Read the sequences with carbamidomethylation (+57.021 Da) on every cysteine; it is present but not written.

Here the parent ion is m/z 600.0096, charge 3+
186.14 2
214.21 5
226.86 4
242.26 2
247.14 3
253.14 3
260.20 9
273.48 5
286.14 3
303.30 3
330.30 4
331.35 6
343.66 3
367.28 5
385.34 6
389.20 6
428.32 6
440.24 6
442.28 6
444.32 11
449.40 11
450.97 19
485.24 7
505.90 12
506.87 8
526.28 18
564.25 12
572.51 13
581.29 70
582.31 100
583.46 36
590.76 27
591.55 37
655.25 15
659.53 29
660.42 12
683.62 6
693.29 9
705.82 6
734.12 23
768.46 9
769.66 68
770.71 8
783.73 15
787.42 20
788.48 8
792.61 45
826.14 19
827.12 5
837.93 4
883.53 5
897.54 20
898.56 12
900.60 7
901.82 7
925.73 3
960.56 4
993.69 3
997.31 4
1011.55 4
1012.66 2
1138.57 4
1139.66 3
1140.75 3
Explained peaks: 260.20 is y2 +LK, 331.35 is y3 +A, 444.32 is y4 +L, 659.53 is y6 +SQ, 330.30 is y6(2+), 787.42 is y7 +Q, 900.60 is y8 +L, 450.97 is y8(2+), 693.29 is y12(2+), 792.61 is y14(2+) +QA, 214.21 is b2 +NV, 526.28 is b5 +QAL, 655.25 is b6 +E, 768.46 is b7 +I, 897.54 is b8 +E, 449.40 is b8(2+), 505.90 is b9(2+) +L, 1138.57 is b10 +Q, 734.12 is b13(2+) +SQL, 769.66 is b14(2+) +A, 826.14 is b15(2+) +L, 242.26 is y2-H2O, 883.53 is y8-NH3, 1011.55 is y9-H2O, 440.24 is b8-H2O(2+), 186.14 is a2, 660.42 is y6 iso1, 788.48 is y7 iso1, 898.56 is b8 iso1, 1012.66 is y9-H2O iso1, 1139.66 is b10 iso1
First choice: NVQALEIELQSQLALK via the M+1 peak 90%
Bonds covered: 12 of 15
Observed mass: 1797.007 Da (M+1 peak)

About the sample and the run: Derived from Arabidopsis thaliana. Protease used: trypsin. Note that the instrument was LTQ Orbitrap Velos. The fragment scans are low resolution (about ±0.5 m/z).